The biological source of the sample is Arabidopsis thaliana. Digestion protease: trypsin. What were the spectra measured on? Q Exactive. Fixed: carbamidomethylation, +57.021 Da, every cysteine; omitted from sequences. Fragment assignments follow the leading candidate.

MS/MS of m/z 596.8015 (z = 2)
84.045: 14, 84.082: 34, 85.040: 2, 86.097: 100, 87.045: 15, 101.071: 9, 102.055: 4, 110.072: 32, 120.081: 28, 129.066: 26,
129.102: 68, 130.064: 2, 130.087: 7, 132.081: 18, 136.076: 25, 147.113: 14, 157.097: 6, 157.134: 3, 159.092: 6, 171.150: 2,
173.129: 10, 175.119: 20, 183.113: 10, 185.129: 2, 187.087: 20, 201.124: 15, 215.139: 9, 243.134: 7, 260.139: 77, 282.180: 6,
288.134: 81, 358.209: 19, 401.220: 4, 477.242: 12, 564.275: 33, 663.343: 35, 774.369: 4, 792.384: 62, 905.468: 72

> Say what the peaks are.
175.119 y1; 477.242 y5; 564.275 y6; 663.343 y7; 792.384 y8; 905.468 y9; 288.134 b2; 401.220 b3; 774.369 y8-18; 260.139 a2; 215.139 internal-IE-28; 243.134 internal-IE; 84.045 immonium E-18; 86.097 immonium L/I; 102.055 immonium E; 159.092 immonium W

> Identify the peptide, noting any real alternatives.
TWIEVSGSSAR, 99%

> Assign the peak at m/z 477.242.
The peak at m/z 477.242 is assigned to y5, which represents the last 5 residues (GSSAR), charge 1+.

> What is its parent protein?
Translocon Sec61/SecY plug domain-containing protein (AN1_LOCUS2975, A0A654EF34), residues 379 to 389; the same sequence is also encoded elsewhere (other genes: 5).

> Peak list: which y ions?
y1, y5, y6, y7, y8 and y9.